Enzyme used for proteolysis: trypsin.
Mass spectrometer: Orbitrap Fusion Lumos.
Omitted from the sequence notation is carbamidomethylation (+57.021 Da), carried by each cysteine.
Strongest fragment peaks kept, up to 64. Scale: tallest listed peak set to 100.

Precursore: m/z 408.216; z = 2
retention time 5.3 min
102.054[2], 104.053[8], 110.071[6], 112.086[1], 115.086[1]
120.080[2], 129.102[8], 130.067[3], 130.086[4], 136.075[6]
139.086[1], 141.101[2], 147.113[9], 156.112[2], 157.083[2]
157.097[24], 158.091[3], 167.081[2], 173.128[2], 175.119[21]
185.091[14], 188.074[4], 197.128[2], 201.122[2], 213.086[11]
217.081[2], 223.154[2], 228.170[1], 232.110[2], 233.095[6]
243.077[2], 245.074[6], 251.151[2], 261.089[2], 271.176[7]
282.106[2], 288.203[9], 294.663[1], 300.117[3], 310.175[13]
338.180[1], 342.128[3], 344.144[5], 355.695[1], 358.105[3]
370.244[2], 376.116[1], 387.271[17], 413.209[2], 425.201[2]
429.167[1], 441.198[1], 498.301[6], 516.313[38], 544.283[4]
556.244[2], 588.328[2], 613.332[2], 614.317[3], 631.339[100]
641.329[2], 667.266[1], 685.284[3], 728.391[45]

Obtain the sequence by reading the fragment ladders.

The neutral mass is 814.417 Da for the 2+ precursor at m/z 408.216.

y series from the C-terminal end, starting value H2O + H+ (19.018):
y1 175.119: +156.101 = R
y2 288.203: +113.084 = L/I
y3 387.271: +99.068 = V
y4 516.313: +129.042 = E
y5 631.339: +115.026 = D
y6 728.391: +97.052 = P
Subtract the last y ion from the whole peptide (MH+): 87.03 = S

The b series goes from the N-terminus, and its starting value is a proton (1.007):
b2 185.091: +184.084 = a mass that would fit P + S
b3 300.117: +115.026 = D

The matched peptide is SPDEVLR, calculated mass 814.418 Da. Caveat: nothing in these steps tells L from I.

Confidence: probable
Peak identities:
immonium E	102.054
immonium R-NH3	112.086
a2	157.097
y1-NH3	158.091
b2-H2O	167.081
y1	175.119
b2	185.091
internal PD	213.086
y2-NH3	271.176
b3-H2O	282.106
y2	288.203
b3	300.117
internal PDE	342.128
internal DEV	344.144
y6-H2O(2+)	355.695
y3-NH3	370.244
y3	387.271
internal PDEV	441.198
y4-H2O	498.301
y4	516.313
y5-H2O	613.332
y5-NH3	614.317
y5	631.339
y6	728.391